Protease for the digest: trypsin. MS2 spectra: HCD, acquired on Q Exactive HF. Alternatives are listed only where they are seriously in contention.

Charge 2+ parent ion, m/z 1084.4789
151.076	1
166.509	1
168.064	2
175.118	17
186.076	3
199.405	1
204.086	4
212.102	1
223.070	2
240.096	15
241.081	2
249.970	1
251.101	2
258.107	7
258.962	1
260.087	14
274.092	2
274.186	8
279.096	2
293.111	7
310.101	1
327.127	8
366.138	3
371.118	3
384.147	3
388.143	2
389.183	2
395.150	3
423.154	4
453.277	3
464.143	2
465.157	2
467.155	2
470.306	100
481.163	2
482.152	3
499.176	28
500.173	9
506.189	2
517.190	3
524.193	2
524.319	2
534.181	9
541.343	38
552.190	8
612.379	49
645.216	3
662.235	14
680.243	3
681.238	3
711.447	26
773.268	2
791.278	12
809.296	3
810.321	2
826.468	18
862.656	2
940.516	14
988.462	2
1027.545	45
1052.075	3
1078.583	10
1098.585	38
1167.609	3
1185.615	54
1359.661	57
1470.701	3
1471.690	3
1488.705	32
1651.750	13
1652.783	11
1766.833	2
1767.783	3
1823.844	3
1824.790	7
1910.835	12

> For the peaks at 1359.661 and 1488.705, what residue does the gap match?
Here the gap is 129.044, a match for glutamate (E) with its residue mass of 129.043.

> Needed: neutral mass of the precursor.
Neutral mass: 2166.943 Da; formula: (m/z − 1.00728) × 2.

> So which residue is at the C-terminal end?
Residue: arginine (R).

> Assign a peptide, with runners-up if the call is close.
EQSGDYEC(pam)SASNDVAAPVVR (0.99)

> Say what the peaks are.
y1 (175.118) | b2-H2O (240.096) | b2-NH3 (241.081) | int. DY-CO (251.101) | b2 (258.107) | int. SGD (260.087) | y2 (274.186) | int. DY (279.096) | int. YE (293.111) | b3-H2O (327.127) | b4-H2O (384.147) | int. QSGD (388.143) | y4-NH3 (453.277) | int. GDYE (465.157) | int. YEC(pam) (467.155) | y4 (470.306) | b5-H2O (499.176) | b5 (517.190) | y5-NH3 (524.319) | y5 (541.343) | y6 (612.379) | b6-H2O (662.235) | b6 (680.243) | y7 (711.447) | b7-H2O (791.278) | b7 (809.296) | y8 (826.468) | y9 (940.516) | y10 (1027.545) | y11 (1098.585) | y12-H2O (1167.609) | y12 (1185.615) | y13 (1359.661) | y14-H2O (1470.701) | y14 (1488.705) | y18 (1910.835)